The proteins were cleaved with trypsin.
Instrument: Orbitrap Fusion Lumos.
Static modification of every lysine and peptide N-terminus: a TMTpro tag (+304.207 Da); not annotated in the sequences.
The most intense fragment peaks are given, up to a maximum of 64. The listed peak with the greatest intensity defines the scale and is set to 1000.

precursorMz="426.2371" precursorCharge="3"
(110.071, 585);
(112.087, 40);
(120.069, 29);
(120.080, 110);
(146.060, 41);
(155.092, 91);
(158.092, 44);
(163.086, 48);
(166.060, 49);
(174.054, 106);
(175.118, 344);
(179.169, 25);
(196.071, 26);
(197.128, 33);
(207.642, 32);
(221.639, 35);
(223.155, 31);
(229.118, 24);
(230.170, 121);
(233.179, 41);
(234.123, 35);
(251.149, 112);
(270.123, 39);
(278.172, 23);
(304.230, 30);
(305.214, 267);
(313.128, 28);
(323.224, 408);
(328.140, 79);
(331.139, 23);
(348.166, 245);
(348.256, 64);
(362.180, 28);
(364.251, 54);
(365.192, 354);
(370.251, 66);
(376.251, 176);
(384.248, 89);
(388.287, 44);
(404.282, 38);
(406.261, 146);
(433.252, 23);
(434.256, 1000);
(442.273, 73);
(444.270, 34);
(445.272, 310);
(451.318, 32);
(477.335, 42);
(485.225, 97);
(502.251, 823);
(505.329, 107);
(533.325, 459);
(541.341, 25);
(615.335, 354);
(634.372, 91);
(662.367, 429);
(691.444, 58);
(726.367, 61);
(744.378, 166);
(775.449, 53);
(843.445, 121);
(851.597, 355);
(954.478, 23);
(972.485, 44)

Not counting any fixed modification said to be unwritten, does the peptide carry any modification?
Modified: yes (oxidation to kynurenine on W6).

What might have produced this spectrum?
EVELHW[Trp->Kynurenin]R, 0.90

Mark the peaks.
434.256: b1, 502.251: y3, 110.071: imm H, 533.325: b2, 662.367: b3, 365.192: y2, 615.335: y4, 175.118: y1, 305.214: cleaved tag, 348.166: y2-NH3, 744.378: y5, 406.261: a1, 843.445: y6, 251.149: LH internal, 505.329: a2, 485.225: y3-NH3, 634.372: a3, 328.140: HW[Trp->Kynurenin] internal, 726.367: y5-H2O, 775.449: b4, 158.092: y1-NH3, 112.087: imm R-NH3, 223.155: LH-CO internal, 229.118: VE internal

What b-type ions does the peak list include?
b1, b2, b3 and b4.